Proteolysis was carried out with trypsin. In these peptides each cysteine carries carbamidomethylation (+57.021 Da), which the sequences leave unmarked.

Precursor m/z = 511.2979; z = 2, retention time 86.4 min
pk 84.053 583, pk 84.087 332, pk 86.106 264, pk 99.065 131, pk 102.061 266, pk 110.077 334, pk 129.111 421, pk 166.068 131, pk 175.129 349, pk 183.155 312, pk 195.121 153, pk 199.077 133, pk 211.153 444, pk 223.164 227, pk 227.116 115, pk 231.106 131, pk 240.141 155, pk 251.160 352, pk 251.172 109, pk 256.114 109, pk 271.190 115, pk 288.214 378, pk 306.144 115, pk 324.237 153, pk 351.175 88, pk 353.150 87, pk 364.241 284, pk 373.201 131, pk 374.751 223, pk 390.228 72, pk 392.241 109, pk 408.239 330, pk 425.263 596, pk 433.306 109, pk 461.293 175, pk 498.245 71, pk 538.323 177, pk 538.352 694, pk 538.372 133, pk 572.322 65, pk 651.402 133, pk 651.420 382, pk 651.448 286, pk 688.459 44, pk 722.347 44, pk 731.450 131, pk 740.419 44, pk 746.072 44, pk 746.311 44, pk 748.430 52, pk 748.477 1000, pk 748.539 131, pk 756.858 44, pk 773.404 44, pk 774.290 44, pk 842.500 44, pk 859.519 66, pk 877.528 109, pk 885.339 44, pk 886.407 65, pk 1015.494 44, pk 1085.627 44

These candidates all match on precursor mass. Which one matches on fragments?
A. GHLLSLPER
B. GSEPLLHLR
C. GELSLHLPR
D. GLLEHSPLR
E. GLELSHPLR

Option B: GSEPLLHLR.

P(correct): 0.99
Assigned peaks:
| m/z | ion |
|---|---|
| 353.15 | b4-H2O |
| 374.75 | y6++ |
| 408.24 | y3-NH3 |
| 425.26 | y3 |
| 538.35 | y4 |
| 651.42 | y5 |
| 731.45 | y6-NH3 |
| 748.48 | y6 |
| 859.52 | y7-H2O |
| 877.53 | y7 |